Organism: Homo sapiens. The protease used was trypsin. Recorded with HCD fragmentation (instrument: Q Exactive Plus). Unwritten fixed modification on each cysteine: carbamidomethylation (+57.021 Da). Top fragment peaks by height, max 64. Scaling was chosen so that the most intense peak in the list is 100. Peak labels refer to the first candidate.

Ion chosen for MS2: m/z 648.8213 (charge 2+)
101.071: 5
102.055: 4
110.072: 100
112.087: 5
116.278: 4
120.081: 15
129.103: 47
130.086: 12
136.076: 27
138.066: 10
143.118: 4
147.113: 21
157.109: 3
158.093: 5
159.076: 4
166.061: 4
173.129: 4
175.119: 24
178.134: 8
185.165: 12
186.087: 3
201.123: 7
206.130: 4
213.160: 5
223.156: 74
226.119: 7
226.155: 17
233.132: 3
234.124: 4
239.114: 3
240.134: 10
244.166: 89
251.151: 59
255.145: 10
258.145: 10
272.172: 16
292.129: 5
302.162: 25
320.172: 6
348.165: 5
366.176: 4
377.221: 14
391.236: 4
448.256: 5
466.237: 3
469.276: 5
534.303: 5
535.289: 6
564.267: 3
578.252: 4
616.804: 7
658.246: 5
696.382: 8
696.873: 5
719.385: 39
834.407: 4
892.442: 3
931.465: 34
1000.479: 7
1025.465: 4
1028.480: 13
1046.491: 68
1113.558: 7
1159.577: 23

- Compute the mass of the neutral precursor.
  Taking the proton mass 1.00728 off the m/z and then multiplying by 2 gives 1295.628 Da.

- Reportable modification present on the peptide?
  Yes, it carries formylation on S3.

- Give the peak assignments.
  {"175.119": "y1", "272.172": "y2", "534.303": "y4", "719.385": "y6", "834.407": "y7", "931.465": "y8", "466.237": "y8++", "1046.491": "y9", "1159.577": "y10", "251.151": "b2", "366.176": "b3", "578.252": "b5", "1025.465": "b9", "157.109": "y1-H2O", "158.093": "y1-NH3", "255.145": "y2-NH3", "1028.480": "y9-H2O", "348.165": "b3-H2O", "223.156": "a2", "186.087": "int(GQ)", "292.129": "int(QY)", "101.071": "imm. Q", "110.072": "imm. H", "112.087": "imm. R-NH3", "136.076": "imm. Y"}

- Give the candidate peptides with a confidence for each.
  HLS[Formyl]PDGQYVPR, probability 90%

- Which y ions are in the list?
  y1, y2, y4, y6, y7, y8, y9 and y10.

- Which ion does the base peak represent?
  The m/z 110.072 peak is imm. H, meaning the immonium ion of histidine.